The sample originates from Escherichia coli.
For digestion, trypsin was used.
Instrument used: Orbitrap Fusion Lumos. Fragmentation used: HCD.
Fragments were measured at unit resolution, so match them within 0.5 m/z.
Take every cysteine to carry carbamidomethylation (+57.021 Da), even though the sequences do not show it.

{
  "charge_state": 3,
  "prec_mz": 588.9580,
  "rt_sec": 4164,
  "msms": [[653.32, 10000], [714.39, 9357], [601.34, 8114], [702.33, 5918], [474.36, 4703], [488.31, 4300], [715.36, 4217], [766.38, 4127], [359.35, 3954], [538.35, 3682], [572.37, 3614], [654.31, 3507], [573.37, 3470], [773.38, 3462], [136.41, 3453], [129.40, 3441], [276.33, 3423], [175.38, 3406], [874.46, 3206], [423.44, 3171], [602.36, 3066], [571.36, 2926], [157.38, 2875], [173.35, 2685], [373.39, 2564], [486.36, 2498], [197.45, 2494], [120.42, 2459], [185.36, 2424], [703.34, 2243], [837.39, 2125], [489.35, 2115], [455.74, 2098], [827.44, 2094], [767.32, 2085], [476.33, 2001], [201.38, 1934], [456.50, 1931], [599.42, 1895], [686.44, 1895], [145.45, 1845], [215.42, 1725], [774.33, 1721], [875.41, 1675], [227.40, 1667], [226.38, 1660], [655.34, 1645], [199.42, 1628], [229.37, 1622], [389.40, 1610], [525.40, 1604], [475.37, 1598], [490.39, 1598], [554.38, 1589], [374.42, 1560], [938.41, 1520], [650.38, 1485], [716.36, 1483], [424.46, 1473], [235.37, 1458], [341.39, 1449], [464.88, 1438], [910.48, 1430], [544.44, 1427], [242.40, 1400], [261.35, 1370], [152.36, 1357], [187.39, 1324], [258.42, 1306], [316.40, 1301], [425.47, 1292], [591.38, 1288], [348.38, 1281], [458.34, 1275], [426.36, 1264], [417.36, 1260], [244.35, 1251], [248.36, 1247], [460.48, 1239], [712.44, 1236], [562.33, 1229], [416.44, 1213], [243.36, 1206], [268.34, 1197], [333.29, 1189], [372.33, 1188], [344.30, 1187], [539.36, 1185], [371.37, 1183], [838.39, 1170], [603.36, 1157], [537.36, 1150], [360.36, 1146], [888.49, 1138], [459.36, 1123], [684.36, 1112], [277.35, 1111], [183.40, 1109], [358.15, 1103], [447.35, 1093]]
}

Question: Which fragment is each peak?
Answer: 175.38 (y1 +R), 423.44 (y3 +TM(ox)), 538.35 (y4 +D), 653.32 (y5 +D), 766.38 (y6 +I), 837.39 (y7 +A), 488.31 (b4), 601.34 (b5 +L), 714.39 (b6 +L), 827.44 (b7 +I), 464.88 (b8++ +T), 539.36 (y4 M+1), 602.36 (b5 M+1), 654.31 (y5 M+1), 715.36 (b6 M+1), 767.32 (y6 M+1), 838.39 (y7 M+1)

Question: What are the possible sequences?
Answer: DPQM(ox)LLITAIDDTM(ox)R (high, 99%)

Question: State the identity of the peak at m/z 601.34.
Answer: The ion observed at m/z 601.34 is b5. It represents the first 5 residues (DPQML), charge 1+.

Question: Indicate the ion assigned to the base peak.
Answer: That's y5 at m/z 653.32, in other words the last 5 residues (DDTMR), charge 1+.